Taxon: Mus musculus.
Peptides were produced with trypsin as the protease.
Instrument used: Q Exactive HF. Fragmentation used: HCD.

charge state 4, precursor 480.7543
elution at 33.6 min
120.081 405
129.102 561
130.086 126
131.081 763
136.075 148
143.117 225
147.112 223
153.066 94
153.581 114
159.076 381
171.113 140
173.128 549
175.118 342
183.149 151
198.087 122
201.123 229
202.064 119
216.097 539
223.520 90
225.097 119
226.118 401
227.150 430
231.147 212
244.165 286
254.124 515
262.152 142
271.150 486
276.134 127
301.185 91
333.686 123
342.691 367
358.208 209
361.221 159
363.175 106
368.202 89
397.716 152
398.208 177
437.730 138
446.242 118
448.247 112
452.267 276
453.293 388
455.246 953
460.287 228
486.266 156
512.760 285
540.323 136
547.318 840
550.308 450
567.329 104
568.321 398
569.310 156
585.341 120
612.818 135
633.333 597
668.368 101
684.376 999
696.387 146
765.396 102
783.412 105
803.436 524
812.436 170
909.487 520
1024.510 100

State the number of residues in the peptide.
Number of residues: 17.

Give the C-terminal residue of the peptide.
Arginine (R)

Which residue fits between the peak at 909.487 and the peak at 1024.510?
The gap comes to 115.023. The residue that fits is aspartate (D), residue mass 115.027.

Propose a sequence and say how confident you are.
NRPLSQSLDPQHSVVSR
Confidence: confident, 99%

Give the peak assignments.
internal LS-CO = 173.128, y1 = 175.118, internal SQ-H2O = 198.087, internal LS = 201.123, internal SQ = 216.097, internal HS = 225.097, internal PQ = 226.118, b2-NH3 = 254.124, y2 = 262.152, b2 = 271.150, y6-H2O 2+ = 333.686, y6 2+ = 342.691, y3 = 361.221, internal PQH = 363.175, b3 = 368.202, y7-H2O 2+ = 397.716, y7-NH3 2+ = 398.208, y8-H2O 2+ = 446.242, y8 2+ = 455.246, y4 = 460.287, y9 2+ = 512.760, a5 = 540.323, y5 = 547.318, b5-H2O = 550.308, b5 = 568.321, y11 2+ = 612.818, y6 = 684.376, b7-H2O = 765.396, b7 = 783.412, y7 = 812.436, y8 = 909.487, y9 = 1024.510

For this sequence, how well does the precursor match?
Theory gives m/z 480.7566; the error is then -4.8 ppm.

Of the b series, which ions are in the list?
b2, b3, b5 and b7.

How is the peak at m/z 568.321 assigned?
m/z 568.321 = b5; the first 5 residues (NRPLS), charge 1+.

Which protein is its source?
Testis expressed gene 16 (Tex16, F6Z198), residues 796 to 812.